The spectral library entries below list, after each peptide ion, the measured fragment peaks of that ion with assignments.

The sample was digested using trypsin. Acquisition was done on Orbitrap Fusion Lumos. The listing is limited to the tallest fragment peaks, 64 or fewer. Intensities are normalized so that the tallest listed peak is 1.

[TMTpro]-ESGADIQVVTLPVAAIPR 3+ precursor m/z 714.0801
(764.3732,1.00) = b5
(723.4492,0.72) = y7
(937.5802,0.27) = y9
(877.4571,0.25) = b6
(1005.5150,0.25) = b7
(439.2326,0.19)
(1036.6486,0.18) = y10
(649.3474,0.12) = b4
(339.2023,0.10) = internal-PVAA
(226.8215,0.10)
(836.5337,0.10) = y8
(1135.7169,0.09) = y11
(382.6906,0.08)
(272.1711,0.07) = y2
(434.2566,0.07) = b1
(578.3098,0.07) = b3
(527.3287,0.06) = y5
(552.7953,0.06)
(282.1805,0.05) = internal-AIP
(503.2605,0.05)
(362.2281,0.04) = y7++
(201.1230,0.04) = internal-VT
(242.1492,0.04) = internal-IQ
(626.3971,0.04) = y6
(1104.5847,0.04) = b8
(452.2862,0.04) = internal-PVAAI
(255.1445,0.04) = y2-NH3
(325.1774,0.04)
(425.2352,0.03)
(521.2885,0.03) = b2
(763.3712,0.03)
(517.3658,0.03)
(268.1649,0.03) = internal-PVA
(385.2545,0.03) = y3
(512.7490,0.03)
(169.1333,0.03) = internal-PV-CO
(183.1125,0.02) = internal-VT-H2O
(197.1279,0.02) = internal-PV
(418.2983,0.02)
(648.4066,0.02)
(456.2908,0.02) = y4
(879.4966,0.02)
(1051.5195,0.02)
(228.1334,0.02) = internal-QV
(331.1234,0.02) = internal-SGAD
(1263.7915,0.02)
(1286.6875,0.02) = b10-H2O
(424.2902,0.02)
(977.5200,0.02) = a7
(175.1185,0.02) = y1
(451.3194,0.02)
(373.6848,0.02)
(200.1385,0.02) = internal-QV-CO
(621.3535,0.02) = a4
(849.4662,0.02) = a6
(357.1756,0.01) = internal-DIQ
(300.1908,0.01) = internal-VVT
(652.8536,0.01)
(746.3624,0.01) = b5-H2O
(876.4584,0.01)
(980.4841,0.01)
(229.1172,0.01) = internal-DI
(732.4482,0.01)
(893.5554,0.01)
Certainty: 99%

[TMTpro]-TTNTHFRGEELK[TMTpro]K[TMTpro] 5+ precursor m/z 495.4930
(226.8219,1.00)
(584.6859,0.90) = y9+++
(538.9990,0.89) = y8+++
(451.3204,0.87) = y1
(548.3729,0.56)
(442.3142,0.55) = y2++
(621.3536,0.50) = b3
(110.0711,0.49) = imm. H
(580.5845,0.46)
(618.3699,0.44) = y10+++
(406.2627,0.42) = b1
(656.3822,0.39) = y11+++
(507.3092,0.36) = b2
(723.7467,0.36)
(580.3320,0.33)
(305.2144,0.31) = intact tag
(388.2881,0.31)
(796.9547,0.30)
(439.0164,0.30)
(718.0673,0.30)
(438.7655,0.29)
(690.0657,0.27) = y12+++
(498.8568,0.26) = y3++
(739.3700,0.26) = b10++
(579.3360,0.24)
(798.9643,0.24)
(722.4050,0.23) = b4
(489.6167,0.20)
(719.3936,0.20)
(728.4283,0.20)
(675.3779,0.16)
(253.0932,0.16)
(230.1707,0.15)
(666.3801,0.15)
(1006.0485,0.13)
(388.2543,0.13)
(274.6902,0.12)
(278.1819,0.12)
(804.9235,0.12)
(957.0387,0.12)
(694.3772,0.10)
(243.3899,0.10)
(338.7041,0.10)
(1156.1007,0.09)
(846.4812,0.09)
(378.2231,0.09)
(905.0017,0.09)
(804.4288,0.09)
(849.4897,0.09)
(906.5110,0.09)
(1008.0578,0.09)
(1473.1680,0.08)
(232.1771,0.08)
(213.0866,0.08)
(999.0172,0.07)
(1140.3324,0.07)
(223.7255,0.07)
(986.4886,0.07)
(331.2205,0.07)
(343.2192,0.07)
Certainty: 99%

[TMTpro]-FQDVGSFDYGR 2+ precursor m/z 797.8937
(395.2028,1.00) = y3
(1439.6597,0.61)
(900.4184,0.52) = y8
(1437.6521,0.45)
(1433.6392,0.33)
(695.3675,0.32) = b3
(226.8287,0.29)
(1200.5830,0.19) = b8
(226.8128,0.18)
(452.2830,0.15) = b1
(451.3194,0.13)
(801.3494,0.12) = y7
(230.1699,0.11)
(794.4348,0.11) = b4
(1365.6089,0.10)
(305.2127,0.10) = intact tag
(1143.5020,0.10) = y10
(424.2869,0.09) = a1
(1015.4442,0.09) = y9
(1422.6338,0.08)
(1417.6229,0.07)
(580.3385,0.07) = b2
(1416.6196,0.06)
(789.3800,0.06) = parent-NH3++
(510.2266,0.06) = y4
(1118.5905,0.04)
(1126.4747,0.04) = y10-NH3
(378.1745,0.04) = y3-NH3
(232.1395,0.04) = y2
(407.1556,0.04) = internal-GSFD
(215.1128,0.03) = y2-NH3
(745.3958,0.03)
(493.2040,0.03) = y4-NH3
(343.1577,0.03) = internal-QDV
(788.8991,0.03)
(1290.5710,0.03)
(649.4591,0.03)
(588.3774,0.03)
(851.4556,0.03) = b5
(550.3844,0.03)
(397.7202,0.03)
(870.4848,0.03)
(232.1763,0.03)
(477.0593,0.03)
(871.9219,0.03)
(325.7725,0.02)
(882.4036,0.02) = y8-H2O
(533.3441,0.02)
(610.6538,0.02)
(1116.0646,0.02)
(399.3790,0.02)
(506.2200,0.02)
(1523.7062,0.02)
(660.4017,0.02)
(728.0640,0.02)
(246.1554,0.02)
(341.6641,0.02)
(570.6063,0.02)
(322.2401,0.02)
Certainty: 99%